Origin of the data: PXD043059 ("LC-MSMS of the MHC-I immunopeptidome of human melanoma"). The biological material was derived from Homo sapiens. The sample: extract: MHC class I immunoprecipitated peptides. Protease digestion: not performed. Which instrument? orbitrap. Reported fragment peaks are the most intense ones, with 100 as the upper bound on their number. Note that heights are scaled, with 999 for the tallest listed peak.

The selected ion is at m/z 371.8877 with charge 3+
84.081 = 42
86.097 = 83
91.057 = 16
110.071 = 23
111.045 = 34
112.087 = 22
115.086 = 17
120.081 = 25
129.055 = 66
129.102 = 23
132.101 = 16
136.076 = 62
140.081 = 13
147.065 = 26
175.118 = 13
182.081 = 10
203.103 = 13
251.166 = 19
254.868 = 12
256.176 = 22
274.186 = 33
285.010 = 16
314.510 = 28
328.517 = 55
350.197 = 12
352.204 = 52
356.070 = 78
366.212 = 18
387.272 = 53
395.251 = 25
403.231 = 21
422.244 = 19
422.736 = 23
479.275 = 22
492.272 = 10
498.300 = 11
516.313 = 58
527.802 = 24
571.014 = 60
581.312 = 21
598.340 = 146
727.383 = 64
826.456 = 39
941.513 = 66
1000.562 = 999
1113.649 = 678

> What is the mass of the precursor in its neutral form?
Multiplying (m/z − 1.00728) by 3 gives a neutral mass of 1112.641 Da.

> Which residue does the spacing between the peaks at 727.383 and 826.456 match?
The gap comes to 99.073. The residue that fits is valine (V), residue mass 99.068.

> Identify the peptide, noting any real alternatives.
1. RVRADEVRL	99%

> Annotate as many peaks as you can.
y1 = 132.101, y3 = 387.272, y4 = 516.313, y8^2+ = 479.275, b2 = 256.176, b5 = 598.340, b6 = 727.383, b7 = 826.456, y4-18 = 498.300, b2-17^2+ = 120.081, b3-17 = 395.251, b5-17 = 581.312, parent-17^3+ = 366.212, parent = 1113.649, L/I immonium = 86.097, R-17 immonium = 112.087

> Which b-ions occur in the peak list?
b2, b5, b6 and b7.